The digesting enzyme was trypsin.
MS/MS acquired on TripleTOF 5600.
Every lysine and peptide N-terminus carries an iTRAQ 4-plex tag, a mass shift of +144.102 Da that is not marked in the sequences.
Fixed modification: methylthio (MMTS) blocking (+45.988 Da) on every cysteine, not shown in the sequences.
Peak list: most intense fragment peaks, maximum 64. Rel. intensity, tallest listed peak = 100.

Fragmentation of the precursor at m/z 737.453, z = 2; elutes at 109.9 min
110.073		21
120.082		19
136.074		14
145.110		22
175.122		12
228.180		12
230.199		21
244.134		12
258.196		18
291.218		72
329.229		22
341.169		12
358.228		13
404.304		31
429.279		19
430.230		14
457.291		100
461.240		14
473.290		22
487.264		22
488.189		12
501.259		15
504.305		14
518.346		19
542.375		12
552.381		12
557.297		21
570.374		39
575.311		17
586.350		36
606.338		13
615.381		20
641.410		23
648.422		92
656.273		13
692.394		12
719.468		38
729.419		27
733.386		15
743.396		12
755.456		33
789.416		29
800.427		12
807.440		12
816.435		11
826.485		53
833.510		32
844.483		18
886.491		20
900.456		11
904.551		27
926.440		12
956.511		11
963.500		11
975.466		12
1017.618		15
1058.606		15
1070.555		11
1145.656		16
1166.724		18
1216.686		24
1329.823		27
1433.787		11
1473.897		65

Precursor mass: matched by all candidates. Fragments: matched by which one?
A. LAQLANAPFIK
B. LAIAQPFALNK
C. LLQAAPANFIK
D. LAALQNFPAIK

LAQLANAPFIK, candidate A. Ion types: b and y; matched: 14 for A, 6 for B, 7 for C and 8 for D.

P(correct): 99%
Ions assigned: 291.218 is y1, 404.304 is y2, 648.422 is y4, 719.468 is y5, 833.510 is y6, 904.551 is y7, 1017.618 is y8, 258.196 is b1, 329.229 is b2, 457.291 is b3, 570.374 is b4, 641.410 is b5, 755.456 is b6, 826.485 is b7, 230.199 is a1, 120.082 is imm. F, 145.110 is tag ion